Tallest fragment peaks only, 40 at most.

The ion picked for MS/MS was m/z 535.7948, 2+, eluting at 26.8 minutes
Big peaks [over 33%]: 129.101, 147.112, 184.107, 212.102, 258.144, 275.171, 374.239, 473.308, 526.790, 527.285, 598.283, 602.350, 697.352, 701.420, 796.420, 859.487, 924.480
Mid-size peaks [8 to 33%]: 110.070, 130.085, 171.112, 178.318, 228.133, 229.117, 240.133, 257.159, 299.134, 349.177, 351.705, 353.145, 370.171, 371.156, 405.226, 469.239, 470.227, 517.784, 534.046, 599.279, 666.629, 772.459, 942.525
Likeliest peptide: QT(-18.01)SAVEVVQK
ID confidence: fairly high
PTMs: dehydration on T2; Formula: C46H79N13O16; Calculated monoisotopic mass: 1069.5768 Da; Explained intensity: 86%; Cleavages seen: 9 of 9; Measured neutral mass: 1069.575 Da; Order not shown by the fragments: none
Matched peaks: 697.352 -> b7 | 796.420 -> b8 | 526.790 -> p-H2O++ | 602.350 -> y5 | 859.487 -> y8 | 598.283 -> b6 | 212.102 -> b2 | 258.144 -> y2-NH3 | 147.112 -> y1 | 275.171 -> y2 | 701.420 -> y6 | 527.285 -> p-NH3++ | 184.107 -> a2 | 473.308 -> y4 | 129.101 -> y1-H2O | 924.480 -> b9 | 374.239 -> y3 | 772.459 -> y7 | 257.159 -> y2-H2O | 370.171 -> b4 | 469.239 -> b5 | 130.085 -> y1-NH3 | 353.145 -> b4-NH3 | 228.133 -> internal-VQ | 942.525 -> y9 | 229.117 -> internal-VE | 299.134 -> b3 | 171.112 -> internal-AV

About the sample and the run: Species in the dataset: Yarrowia lipolytica and Rhodotorula toruloides. Sample conditions: strain: IFO0880; material: cells; method: label-free data-dependent acquisition, Orbitrap Fusion Lumos. For digestion, trypsin was used. Method used for fragmentation: HCD.